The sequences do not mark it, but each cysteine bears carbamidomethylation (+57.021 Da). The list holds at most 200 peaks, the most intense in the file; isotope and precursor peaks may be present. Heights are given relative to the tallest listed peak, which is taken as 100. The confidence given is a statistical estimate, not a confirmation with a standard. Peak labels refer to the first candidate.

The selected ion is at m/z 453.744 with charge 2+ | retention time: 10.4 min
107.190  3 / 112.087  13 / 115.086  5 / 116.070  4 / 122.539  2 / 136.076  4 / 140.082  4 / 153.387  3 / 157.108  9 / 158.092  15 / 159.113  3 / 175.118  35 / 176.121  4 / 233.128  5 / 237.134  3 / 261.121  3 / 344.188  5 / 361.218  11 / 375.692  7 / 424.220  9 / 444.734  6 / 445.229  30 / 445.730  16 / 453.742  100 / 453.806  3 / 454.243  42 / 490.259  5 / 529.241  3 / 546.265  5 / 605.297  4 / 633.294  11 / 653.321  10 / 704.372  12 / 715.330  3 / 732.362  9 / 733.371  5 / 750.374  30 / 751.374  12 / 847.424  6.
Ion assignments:
y1 +R: 175.118
y3 +SV: 361.218
y4 +E: 490.259
y5 +Y: 653.321
y6 +P: 750.374
y6++: 375.692
b4: 546.265
b5 +S: 633.294
b6 +V: 732.362
y1-H2O: 157.108
y1-NH3: 158.092
y3-NH3: 344.188
b2-NH3: 237.134
b4-NH3: 529.241
b6-NH3: 715.330
a5: 605.297
a6: 704.372
p-H2O++: 444.734
p-NH3++: 445.229
p++: 453.742
PY-CO internal: 233.128
PY internal: 261.121
imm R-NH3: 112.087
imm Y: 136.076
y1 M+1: 176.121
p-NH3++ M+1: 445.730
p++ M+1: 454.243
b6 M+1: 733.371
y6 M+1: 751.374
Proposed peptide: RPYESVR [near certain]
Share of listed intensity explained: 91% | Protein match: RP21 (DASC09_045360, A0AAV5QR40) | Order taken from the database: none

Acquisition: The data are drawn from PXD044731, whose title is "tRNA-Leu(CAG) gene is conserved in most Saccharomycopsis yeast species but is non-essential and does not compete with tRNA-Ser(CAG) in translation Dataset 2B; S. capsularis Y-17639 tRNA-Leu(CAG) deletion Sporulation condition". This sample is of Saccharomycopsis capsularis origin. Proteins were subjected to digestion with trypsin. The fragmentation method was HCD, and the measurements were made on Q Exactive.